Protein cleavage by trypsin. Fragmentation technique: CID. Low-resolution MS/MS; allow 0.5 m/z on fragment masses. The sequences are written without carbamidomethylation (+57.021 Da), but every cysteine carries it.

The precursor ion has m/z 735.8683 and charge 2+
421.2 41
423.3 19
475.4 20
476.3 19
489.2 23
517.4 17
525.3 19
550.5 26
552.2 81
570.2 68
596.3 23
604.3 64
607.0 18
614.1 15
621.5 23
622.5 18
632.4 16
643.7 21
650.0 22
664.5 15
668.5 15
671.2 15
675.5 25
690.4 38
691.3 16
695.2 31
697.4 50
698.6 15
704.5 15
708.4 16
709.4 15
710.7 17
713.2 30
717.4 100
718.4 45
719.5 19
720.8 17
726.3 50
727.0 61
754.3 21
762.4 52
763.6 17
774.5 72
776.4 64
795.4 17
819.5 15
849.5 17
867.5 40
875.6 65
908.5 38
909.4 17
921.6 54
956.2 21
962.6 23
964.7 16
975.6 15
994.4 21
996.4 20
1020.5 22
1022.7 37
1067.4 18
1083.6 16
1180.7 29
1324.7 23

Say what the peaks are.
717.4: y7 | 774.5: y8 | 604.3: y6 | 727.0: parent-H2O²⁺ | 921.6: y9 | 697.4: b5 | 718.4: y7 iso1 | 867.5: b7 | 1180.7: b10 | 1324.7: b12 | 754.3: b6 | 475.4: y5 | 996.4: b8 | 607.0: y11²⁺ | 1067.4: b9 | 849.5: b7-H2O

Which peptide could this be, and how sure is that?
* [-17.0265]-QFYQFGIEAIGSK (99%)

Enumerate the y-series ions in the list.
y5, y6, y7, y8, y9 and y11.